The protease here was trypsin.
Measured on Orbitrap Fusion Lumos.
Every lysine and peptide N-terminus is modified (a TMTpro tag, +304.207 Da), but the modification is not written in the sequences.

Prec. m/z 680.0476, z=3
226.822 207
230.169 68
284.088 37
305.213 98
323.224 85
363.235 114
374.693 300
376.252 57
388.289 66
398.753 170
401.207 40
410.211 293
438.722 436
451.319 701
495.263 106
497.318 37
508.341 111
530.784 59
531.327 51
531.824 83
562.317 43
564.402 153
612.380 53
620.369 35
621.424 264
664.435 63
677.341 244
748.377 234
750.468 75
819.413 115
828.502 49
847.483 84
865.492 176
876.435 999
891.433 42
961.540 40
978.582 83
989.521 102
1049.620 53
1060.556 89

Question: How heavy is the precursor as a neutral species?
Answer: That works out to 2037.121 Da: (m/z − 1.00728) × 3.

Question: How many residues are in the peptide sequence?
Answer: The peptide is 15 residues long.

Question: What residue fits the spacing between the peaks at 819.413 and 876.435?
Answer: The spacing comes out at 57.022. That corresponds to glycine (G), residue mass 57.021.

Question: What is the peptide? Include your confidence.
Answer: AADDAAGLAIS[+27.9949]EGLK
Estimated probability: 90%

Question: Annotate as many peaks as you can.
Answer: {"b7+": 876.435, "y1+": 451.319, "y3+": 621.424, "b4+": 677.341, "b5+": 748.377, "y5+": 865.492, "y2+": 564.402, "b6+": 819.413, "b8+": 989.521, "tag ion": 305.213, "b9+": 1060.556, "y5-H2O+": 847.483, "y6+": 978.582, "y4+": 750.468, "b1+": 376.252, "y7+": 1049.620, "b3+": 562.317, "y6-NH3+": 961.540}

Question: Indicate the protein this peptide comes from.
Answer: Flagellin (hag, Q6MI33), residues 41 to 55.

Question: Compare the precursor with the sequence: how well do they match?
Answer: Against the calculated m/z of 680.0486, the error is -1.5 ppm.

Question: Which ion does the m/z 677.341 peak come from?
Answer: Peak m/z 677.341 -> b4+: the first 4 residues (AADD), charge 1+.